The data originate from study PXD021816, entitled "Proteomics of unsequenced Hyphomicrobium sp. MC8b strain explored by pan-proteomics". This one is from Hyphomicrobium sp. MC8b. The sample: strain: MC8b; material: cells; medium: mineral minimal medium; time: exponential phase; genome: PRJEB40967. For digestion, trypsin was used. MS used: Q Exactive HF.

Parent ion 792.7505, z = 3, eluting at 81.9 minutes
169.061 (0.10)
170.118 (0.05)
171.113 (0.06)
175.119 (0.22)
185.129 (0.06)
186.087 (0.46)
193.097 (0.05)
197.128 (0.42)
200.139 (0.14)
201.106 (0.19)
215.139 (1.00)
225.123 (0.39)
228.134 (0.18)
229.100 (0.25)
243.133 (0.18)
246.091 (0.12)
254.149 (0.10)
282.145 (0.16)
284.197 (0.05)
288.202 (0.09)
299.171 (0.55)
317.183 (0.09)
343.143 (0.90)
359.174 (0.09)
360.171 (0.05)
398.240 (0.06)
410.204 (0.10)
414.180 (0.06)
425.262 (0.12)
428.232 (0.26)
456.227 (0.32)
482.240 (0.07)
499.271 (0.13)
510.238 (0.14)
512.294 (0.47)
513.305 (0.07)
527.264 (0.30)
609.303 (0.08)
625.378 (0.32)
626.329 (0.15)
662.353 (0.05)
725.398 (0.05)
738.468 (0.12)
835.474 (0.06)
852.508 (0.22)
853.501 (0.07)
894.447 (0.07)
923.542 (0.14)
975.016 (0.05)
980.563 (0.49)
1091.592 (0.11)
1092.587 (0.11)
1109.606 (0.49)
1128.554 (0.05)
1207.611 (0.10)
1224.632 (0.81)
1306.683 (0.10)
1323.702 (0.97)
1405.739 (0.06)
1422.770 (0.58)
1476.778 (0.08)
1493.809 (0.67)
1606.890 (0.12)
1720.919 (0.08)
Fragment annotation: 171.113 -> internal-IG; 175.119 -> y1; 185.129 -> internal-IA; 186.087 -> internal-GQ; 200.139 -> internal-NI-CO; 201.106 -> internal-PM-CO; 215.139 -> a2; 225.123 -> b2-H2O; 228.134 -> internal-NI; 229.100 -> internal-PM; 243.133 -> b2; 246.091 -> internal-MN; 282.145 -> b3-H2O; 284.197 -> internal-IAV; 288.202 -> y2; 299.171 -> internal-IGQ; 343.143 -> internal-PMN; 359.174 -> internal-MNI; 398.240 -> internal-NIAV; 410.204 -> b4-H2O; 414.180 -> internal-GQPM; 425.262 -> y3; 456.227 -> internal-PMNI; 512.294 -> y4; 527.264 -> internal-PMNIA; 625.378 -> y5; 626.329 -> internal-PMNIAV; 662.353 -> y12^2; 738.468 -> y6; 835.474 -> y7-NH3; 852.508 -> y7; 923.542 -> y8; 975.016 -> y18^2; 980.563 -> y9; 1091.592 -> y10-H2O; 1092.587 -> y10-NH3; 1109.606 -> y10; 1207.611 -> y11-NH3; 1224.632 -> y11; 1306.683 -> y12-NH3; 1323.702 -> y12; 1405.739 -> y13-NH3; 1422.770 -> y13; 1476.778 -> y14-NH3; 1493.809 -> y14; 1606.890 -> y15; 1720.919 -> y16
Sequence: EIGQPMNIAVVDEGANLISHIR (prob. 99%)
Modifications: none | Molecular formula: C102H170N30O33S | Calculated monoisotopic mass: 2375.2267 Da | Precursor error: +1.2 ppm | Share of listed intensity explained: 87% | Bonds covered: 18 of 21 | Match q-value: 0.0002 | Order not shown by the fragments: E1-I2, G3-Q4, P5-M6